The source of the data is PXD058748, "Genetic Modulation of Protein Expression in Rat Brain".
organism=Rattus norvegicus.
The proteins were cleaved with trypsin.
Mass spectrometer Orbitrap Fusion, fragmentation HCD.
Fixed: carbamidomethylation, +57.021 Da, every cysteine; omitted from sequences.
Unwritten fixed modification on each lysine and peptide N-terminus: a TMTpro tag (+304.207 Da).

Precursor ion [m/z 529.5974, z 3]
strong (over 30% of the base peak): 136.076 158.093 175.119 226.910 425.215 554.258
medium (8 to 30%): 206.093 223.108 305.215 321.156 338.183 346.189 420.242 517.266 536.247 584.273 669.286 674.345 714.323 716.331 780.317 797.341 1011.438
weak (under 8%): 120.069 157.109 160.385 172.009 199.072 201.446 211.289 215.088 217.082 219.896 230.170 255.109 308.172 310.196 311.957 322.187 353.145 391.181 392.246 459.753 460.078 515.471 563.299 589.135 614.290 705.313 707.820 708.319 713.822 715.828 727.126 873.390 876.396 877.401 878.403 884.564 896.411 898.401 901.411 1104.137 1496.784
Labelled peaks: 175.119 [y1 +R], 338.183 [y2 +Y], 425.215 [y3 +S], 554.258 [y4 +E], 669.286 [y5 +D], 797.341 [y6 +Q], 896.411 [y7 +V], 1011.438 [y8 +D], 584.273 [y9++ +R], 420.242 [b1 +D], 346.189 [b3++ +RD], 459.753 [b5++ +VQ], 517.266 [b6++ +D], 157.109 [y1-H2O], 158.093 [y1-NH3], 321.156 [y2-NH3], 536.247 [y4-H2O], 780.317 [y6-NH3], 878.403 [y7-H2O], 674.345 [b3-NH3], 392.246 [a1], 199.072 [int(ES-H2O)], 217.082 [int(ES)], 136.076 [imm Y], 305.215 [intact tag]
Candidate: DRDVQDESYR
Confidence in the match: 0.99
Monoisotopic mass: 1585.7657 Da | Mass error: +2.9 ppm | Species: Rattus norvegicus